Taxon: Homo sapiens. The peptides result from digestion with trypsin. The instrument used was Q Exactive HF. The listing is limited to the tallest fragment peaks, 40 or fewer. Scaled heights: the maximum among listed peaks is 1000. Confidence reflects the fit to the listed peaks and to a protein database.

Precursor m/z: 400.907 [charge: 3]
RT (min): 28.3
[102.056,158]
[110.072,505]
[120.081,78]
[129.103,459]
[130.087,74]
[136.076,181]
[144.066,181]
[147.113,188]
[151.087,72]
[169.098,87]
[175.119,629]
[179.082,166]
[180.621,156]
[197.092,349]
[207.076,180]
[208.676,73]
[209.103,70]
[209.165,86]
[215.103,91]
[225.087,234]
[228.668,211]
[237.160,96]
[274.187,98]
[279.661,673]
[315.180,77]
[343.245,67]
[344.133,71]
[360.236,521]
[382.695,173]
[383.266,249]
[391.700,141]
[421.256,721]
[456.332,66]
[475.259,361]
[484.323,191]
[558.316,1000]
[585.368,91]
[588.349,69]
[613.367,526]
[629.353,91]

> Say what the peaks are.
175.119 = y1+ +R; 360.236 = y3+ +GK; 180.621 = y3++; 475.259 = y4+ +D; 588.349 = y5+ +L; 484.323 = b4+; 613.367 = b5+ +E; 343.245 = a3+; 456.332 = a4+; 585.368 = a5+; 102.056 = E immonium

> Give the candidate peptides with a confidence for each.
IRTIELDGKR (confidence 99%)

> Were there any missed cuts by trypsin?
Yes: after R2 and K9 (2 in all).

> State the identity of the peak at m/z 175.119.
m/z 175.119 is identified as y1+, representing the last residue (R), charge 1+.

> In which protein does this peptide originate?
Ras-related protein Rab-8A (RAB8A, P61006), residues 47 to 56.

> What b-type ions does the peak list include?
b4 and b5.